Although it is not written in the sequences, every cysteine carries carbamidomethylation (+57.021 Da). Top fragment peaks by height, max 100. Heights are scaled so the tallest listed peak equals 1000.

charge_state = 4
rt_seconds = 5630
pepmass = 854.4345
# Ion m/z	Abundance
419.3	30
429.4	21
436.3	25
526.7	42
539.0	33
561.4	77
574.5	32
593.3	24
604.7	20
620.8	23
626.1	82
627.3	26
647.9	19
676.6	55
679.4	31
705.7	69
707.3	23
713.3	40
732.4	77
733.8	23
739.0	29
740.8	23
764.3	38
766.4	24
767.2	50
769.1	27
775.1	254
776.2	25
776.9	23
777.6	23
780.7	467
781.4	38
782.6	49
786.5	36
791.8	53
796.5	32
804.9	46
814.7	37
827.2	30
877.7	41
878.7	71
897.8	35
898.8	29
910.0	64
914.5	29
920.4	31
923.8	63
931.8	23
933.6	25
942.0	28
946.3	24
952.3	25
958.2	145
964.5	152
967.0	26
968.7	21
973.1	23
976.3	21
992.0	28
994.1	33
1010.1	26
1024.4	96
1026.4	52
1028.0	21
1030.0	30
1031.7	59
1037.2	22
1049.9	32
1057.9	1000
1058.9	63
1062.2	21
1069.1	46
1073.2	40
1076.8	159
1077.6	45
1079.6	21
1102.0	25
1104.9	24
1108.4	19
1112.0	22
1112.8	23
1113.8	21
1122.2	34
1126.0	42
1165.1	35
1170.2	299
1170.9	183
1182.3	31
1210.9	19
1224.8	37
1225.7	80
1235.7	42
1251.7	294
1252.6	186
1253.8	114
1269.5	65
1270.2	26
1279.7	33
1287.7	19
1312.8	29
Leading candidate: AQKPTPPASPTPQPAQERPPSSPVYEDAAPFR - almost certain, 99%
Elemental formula: C152H232N42O48
Monoisotopic mass: 3413.7004 Da
Error: +2.5 ppm
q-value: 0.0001
Organism: Bos taurus
Order not fixed by the main ion series: A1-S9, P10-T11, P12-Q13, P14-S21, S22-V24, Y25-E26, D27-R32
Peaks accounted for:
m/z 1057.9: y19++
m/z 780.7: y21+++
m/z 1170.2: y21++
m/z 1251.7: y11
m/z 1252.6: y11 M+1
m/z 1076.8: b11
m/z 958.2: y27-H2O+++
m/z 878.7: b9
m/z 676.6: y6
m/z 1077.6: b11 M+1
m/z 968.7: y8

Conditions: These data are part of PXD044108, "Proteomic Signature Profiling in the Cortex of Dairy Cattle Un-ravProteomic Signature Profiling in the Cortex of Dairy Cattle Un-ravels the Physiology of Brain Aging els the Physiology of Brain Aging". Organism: Bos taurus. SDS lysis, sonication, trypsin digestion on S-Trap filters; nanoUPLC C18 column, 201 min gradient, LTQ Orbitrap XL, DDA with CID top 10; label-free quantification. The protein sample was treated with trypsin for digestion. The data were collected using CID fragmentation. Fragment masses are of low resolution, good to about 0.5 m/z.